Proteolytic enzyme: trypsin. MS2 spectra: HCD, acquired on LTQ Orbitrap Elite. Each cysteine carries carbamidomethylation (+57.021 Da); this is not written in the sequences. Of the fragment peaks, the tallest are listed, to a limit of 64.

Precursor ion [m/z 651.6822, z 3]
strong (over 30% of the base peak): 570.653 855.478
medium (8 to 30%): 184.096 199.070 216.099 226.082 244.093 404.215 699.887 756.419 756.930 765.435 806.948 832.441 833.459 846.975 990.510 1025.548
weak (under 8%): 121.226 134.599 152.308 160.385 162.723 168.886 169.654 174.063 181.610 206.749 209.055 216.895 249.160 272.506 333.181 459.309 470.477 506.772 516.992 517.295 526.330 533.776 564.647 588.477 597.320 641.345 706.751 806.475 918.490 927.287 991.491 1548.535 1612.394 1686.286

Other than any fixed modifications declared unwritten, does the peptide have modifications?
Yes. The peptide carries the following: succinylation on K12.

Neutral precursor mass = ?
1952.025 Da. Working: subtract the proton mass 1.00728 from the m/z, then multiply by 3.

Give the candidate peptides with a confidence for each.
ENPTLRPAEISK[Succinyl]IAGEK
Assignment confidence: very high, 99%
Other candidates: none

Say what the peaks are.
m/z 216.10: a2
m/z 226.08: b2-H2O
m/z 244.09: b2
m/z 333.18: y3
m/z 404.22: y4
m/z 517.30: y5
m/z 570.65: y15(3+)
m/z 699.89: y12(2+)
m/z 756.42: y13(2+)
m/z 806.95: y14(2+)
m/z 832.44: y7
m/z 855.48: y15(2+)
m/z 990.51: b9-H2O
m/z 991.49: b9-NH3